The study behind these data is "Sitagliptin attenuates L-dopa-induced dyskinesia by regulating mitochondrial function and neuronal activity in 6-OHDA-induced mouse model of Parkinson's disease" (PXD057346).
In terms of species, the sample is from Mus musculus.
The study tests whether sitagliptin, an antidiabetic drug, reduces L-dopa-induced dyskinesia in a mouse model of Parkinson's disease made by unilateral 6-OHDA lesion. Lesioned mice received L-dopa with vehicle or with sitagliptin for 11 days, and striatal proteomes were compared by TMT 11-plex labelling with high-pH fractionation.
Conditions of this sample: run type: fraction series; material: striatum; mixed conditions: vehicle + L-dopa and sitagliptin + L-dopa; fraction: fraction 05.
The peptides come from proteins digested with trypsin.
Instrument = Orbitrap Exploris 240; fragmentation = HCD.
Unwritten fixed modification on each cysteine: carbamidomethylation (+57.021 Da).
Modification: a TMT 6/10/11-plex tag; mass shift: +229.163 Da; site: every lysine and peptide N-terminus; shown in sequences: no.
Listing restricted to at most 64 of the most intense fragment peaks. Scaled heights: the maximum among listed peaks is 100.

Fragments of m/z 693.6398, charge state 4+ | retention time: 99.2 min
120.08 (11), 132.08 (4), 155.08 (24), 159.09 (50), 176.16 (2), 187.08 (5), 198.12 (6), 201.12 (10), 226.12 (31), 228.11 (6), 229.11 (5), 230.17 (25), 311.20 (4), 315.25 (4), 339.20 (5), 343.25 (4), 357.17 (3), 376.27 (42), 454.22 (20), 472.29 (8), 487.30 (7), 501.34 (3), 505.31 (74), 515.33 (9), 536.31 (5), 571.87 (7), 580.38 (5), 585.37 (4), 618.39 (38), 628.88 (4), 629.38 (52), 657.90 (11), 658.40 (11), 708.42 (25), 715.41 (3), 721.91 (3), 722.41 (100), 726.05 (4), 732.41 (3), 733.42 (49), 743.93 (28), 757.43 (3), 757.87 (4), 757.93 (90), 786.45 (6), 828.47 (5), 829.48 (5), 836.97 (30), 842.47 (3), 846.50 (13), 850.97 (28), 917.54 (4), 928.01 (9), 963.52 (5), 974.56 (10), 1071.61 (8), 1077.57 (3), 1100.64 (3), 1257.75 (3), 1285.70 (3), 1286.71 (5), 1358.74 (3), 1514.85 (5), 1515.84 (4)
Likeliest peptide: IELSKLDGEAWPGALDIEK [99%]
Modified residues: only the fixed ones; Formula: C118[13C]12H210N25[15N]3O37; Error: -15.3 ppm; Explained intensity: 81%; Backbone bonds with an ion: 17 of 18
Explained peaks:
120.08 11 ?
132.08 4 ?
155.08 24 int PG
159.09 50 immonium W
176.16 2 ?
187.08 5 ?
198.12 6 ?
201.12 10 int LS
226.12 31 int PGA
228.11 6 ?
229.11 5 int LD
230.17 25 whole tag
311.20 4 ?
315.25 4 a1+
339.20 5 int PGAL
343.25 4 b1+
357.17 3 int GALD
376.27 42 y1+
454.22 20 int PGALD
472.29 8 b2+
487.30 7 y2-H2O+
501.34 3 ?
505.31 74 y2+
515.33 9 b5++
536.31 5 y8++
571.87 7 b6++
580.38 5 ?
585.37 4 b3+
618.39 38 y3+
628.88 4 ?
629.38 52 b7++
657.90 11 b8++
658.40 11 b8++ 13C
708.42 25 ?
715.41 3 y4-H2O+
721.91 3 ?
722.41 100 b9++
726.05 4 ?
732.41 3 ?
733.42 49 y4+
743.93 28 ?
757.43 3 ?
757.87 4 ?
757.93 90 b10++
786.45 6 ?
828.47 5 ?
829.48 5 y5-NH3+
836.97 30 ?
842.47 3 ?
846.50 13 y5+
850.97 28 b11++
917.54 4 y6+
928.01 9 b13++
963.52 5 b14++
974.56 10 y7+
1071.61 8 y8+
1077.57 3 b16++
1100.64 3 ?
1257.75 3 b7+
1285.70 3 ?
1286.71 5 ?
1358.74 3 ?
1514.85 5 b10+
1515.84 4 ?